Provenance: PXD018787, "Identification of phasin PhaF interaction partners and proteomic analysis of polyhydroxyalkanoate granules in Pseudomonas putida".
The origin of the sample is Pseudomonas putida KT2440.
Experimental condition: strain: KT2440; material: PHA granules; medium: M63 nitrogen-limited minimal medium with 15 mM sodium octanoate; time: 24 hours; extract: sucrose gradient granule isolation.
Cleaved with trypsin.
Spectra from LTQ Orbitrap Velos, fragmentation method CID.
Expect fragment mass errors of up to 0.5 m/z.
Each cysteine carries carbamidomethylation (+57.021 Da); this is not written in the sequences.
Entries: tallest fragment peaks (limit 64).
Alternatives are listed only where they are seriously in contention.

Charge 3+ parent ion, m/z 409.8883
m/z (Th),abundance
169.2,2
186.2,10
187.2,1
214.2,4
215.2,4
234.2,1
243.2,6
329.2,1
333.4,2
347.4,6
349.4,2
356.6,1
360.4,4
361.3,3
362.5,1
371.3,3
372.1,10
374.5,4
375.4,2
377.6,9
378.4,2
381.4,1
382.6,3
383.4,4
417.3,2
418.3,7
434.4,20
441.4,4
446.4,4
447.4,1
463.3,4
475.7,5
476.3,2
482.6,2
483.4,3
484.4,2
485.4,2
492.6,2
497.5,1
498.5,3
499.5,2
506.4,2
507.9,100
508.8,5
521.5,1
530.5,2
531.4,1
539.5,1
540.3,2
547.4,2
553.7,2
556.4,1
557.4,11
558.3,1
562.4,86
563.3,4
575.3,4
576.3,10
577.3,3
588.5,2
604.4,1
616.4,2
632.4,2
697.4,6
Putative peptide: NVM[Oxidation]GHNLVISK
Confidence: good, 95%
Not ruled out: n/a
PTMs: oxidation on M3; Calculated monoisotopic mass: 1226.6441 Da; Backbone bonds with an ion: 6 of 10; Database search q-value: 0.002; Source protein: Azurin (PP_4870, Q88DF5); Protein positions: 62-72; Protein's organism: Pseudomonas putida; Observed mass: 1226.643 Da
Assignments: y3 347.4, y4 446.4, y8(2+) 434.4, y9(2+) 507.9, y10(2+) 557.4, y10(3+) 372.1, b2 214.2, b4 418.3, b8(2+) 441.4, a2 186.2, y4 iso1 447.4